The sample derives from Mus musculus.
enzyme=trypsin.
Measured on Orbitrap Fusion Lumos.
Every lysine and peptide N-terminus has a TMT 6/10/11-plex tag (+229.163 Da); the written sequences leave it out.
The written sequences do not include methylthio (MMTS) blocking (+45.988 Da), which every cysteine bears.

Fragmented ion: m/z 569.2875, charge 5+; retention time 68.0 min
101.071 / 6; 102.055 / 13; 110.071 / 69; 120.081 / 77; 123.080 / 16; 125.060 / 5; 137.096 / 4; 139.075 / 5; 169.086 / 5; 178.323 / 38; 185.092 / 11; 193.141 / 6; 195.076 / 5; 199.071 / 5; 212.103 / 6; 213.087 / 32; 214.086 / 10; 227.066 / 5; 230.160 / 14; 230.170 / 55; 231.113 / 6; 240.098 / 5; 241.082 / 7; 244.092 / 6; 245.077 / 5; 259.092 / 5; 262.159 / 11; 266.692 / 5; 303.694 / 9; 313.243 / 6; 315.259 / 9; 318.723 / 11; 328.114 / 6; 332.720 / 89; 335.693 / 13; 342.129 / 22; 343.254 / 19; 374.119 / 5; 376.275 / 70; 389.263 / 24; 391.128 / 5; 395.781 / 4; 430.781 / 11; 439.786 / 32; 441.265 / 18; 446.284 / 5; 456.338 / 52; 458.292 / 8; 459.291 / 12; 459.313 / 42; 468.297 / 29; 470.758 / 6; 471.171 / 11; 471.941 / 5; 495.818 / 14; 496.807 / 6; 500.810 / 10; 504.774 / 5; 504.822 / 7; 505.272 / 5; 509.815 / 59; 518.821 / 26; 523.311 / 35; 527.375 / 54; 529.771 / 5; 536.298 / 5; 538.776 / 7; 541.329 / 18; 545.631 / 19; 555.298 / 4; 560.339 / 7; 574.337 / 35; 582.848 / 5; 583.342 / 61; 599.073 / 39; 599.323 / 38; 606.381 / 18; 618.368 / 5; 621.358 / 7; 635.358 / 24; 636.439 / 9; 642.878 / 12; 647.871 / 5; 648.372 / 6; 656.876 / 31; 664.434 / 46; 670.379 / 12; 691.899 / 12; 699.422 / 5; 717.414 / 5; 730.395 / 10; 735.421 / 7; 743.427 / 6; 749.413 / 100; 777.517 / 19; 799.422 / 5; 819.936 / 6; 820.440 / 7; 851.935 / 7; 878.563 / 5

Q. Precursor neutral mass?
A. The neutral mass is 2841.401 Da, from (m/z − 1.00728) × 5.

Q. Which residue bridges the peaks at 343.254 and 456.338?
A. The residue mass of leucine or isoleucine (L/I) is 113.084, which matches the gap of 113.084.

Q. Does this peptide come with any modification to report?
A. Reportable modification: yes; oxidation on M11 and oxidation on M19.

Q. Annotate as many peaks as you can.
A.
376.275 → y1
523.311 → y2
262.159 → y2²⁺
670.379 → y3
335.693 → y3²⁺
799.422 → y4
343.254 → b1
456.338 → b2
527.375 → b3
664.434 → b4
332.720 → b4²⁺
777.517 → b5
389.263 → b5²⁺
878.563 → b6
439.786 → b6²⁺
468.297 → b7²⁺
518.821 → b8²⁺
583.342 → b9²⁺
656.876 → b10²⁺
730.395 → b11²⁺
851.935 → b13²⁺
459.313 → y2-CH4SO
230.160 → y2-CH4SO²⁺
606.381 → y3-CH4SO
303.694 → y3-CH4SO²⁺
735.421 → y4-CH4SO
430.781 → b6-H2O²⁺
459.291 → b7-H2O²⁺
509.815 → b8-H2O²⁺
574.337 → b9-H2O²⁺
647.871 → b10-H2O²⁺
315.259 → a1
636.439 → a4
185.092 → internal DP-CO
213.087 → internal DP
227.066 → internal DE-H2O
241.082 → internal EE-H2O
244.092 → internal QD
245.077 → internal DE
259.092 → internal EE
328.114 → internal DPD
342.129 → internal PDE
374.119 → internal DEE
391.128 → internal M[Oxidation]QD
471.171 → internal PDEE
101.071 → immonium Q
102.055 → immonium E
110.071 → immonium H
120.081 → immonium F
230.170 → intact tag
648.372 → b10-H2O²⁺ isotope

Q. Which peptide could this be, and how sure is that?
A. ILAHLTGTEFM[Oxidation]QDPDEEFM[Oxidation]K
Chance of being right: 99%

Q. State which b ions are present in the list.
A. b1, b2, b3, b4, b5, b6, b7, b8, b9, b10, b11 and b13.

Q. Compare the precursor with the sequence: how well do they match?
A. The m/z should be 569.2867 in theory, so the error is +1.4 ppm.